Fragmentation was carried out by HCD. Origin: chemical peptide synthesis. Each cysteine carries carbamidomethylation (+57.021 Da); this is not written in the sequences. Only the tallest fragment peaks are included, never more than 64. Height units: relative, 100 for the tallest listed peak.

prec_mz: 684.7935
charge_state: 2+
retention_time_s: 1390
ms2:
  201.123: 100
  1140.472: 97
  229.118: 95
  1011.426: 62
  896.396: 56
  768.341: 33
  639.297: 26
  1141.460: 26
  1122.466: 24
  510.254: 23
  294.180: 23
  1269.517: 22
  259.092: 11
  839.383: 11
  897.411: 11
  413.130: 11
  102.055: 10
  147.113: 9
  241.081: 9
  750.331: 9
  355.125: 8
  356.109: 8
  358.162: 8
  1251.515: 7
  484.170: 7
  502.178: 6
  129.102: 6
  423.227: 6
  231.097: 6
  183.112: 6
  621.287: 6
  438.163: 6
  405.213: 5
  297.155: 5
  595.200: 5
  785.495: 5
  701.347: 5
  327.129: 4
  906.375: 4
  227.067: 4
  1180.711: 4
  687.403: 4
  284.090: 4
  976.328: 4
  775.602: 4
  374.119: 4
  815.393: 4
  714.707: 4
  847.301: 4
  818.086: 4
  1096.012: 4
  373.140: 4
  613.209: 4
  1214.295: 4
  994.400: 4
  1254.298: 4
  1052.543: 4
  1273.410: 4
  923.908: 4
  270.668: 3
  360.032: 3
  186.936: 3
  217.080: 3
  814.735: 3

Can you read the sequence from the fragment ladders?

Charge 2+ and m/z 684.7935 put the neutral mass of the precursor at 1367.572 Da.

y ladder, starting at 19.018 for water plus a proton, read from the C-terminus:
y1 147.113: +128.095 = K
y2 294.180: +147.067 = F
y3 423.227: +129.047 = E
y4 510.254: +87.027 = S
y5 639.297: +129.043 = E
y6 768.341: +129.044 = E
y7 839.383: +71.042 = A
y8 896.396: +57.013 = G
y9 1011.426: +115.030 = D
y10 1140.472: +129.046 = E
y11 1269.517: +129.045 = E
How far from the last y ion to MH+? 99.06 = V

Take a proton (1.007) as the start and read the b series from the N-terminus:
b2 229.118: +228.111 = a gap, perhaps D + L/I, or E + V, or M + P
b3 358.162: +129.044 = E

The matching peptide is VEEDGAEESEFK; 1367.573 Da is its calculated mass.

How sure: firm, 99%
Annotated peaks: 102.055 -> imm(E), 129.102 -> y1-H2O, 147.113 -> y1, 201.123 -> a2, 217.080 -> internal-ES, 229.118 -> b2, 231.097 -> internal-EE-CO, 241.081 -> internal-EE-H2O, 259.092 -> internal-EE, 294.180 -> y2, 356.109 -> internal-EED-H2O, 358.162 -> b3, 374.119 -> internal-EED, 405.213 -> y3-H2O, 423.227 -> y3, 510.254 -> y4, 621.287 -> y5-H2O, 639.297 -> y5, 750.331 -> y6-H2O, 768.341 -> y6, 839.383 -> y7, 896.396 -> y8, 994.400 -> y9-NH3, 1011.426 -> y9, 1122.466 -> y10-H2O, 1140.472 -> y10, 1251.515 -> y11-H2O, 1269.517 -> y11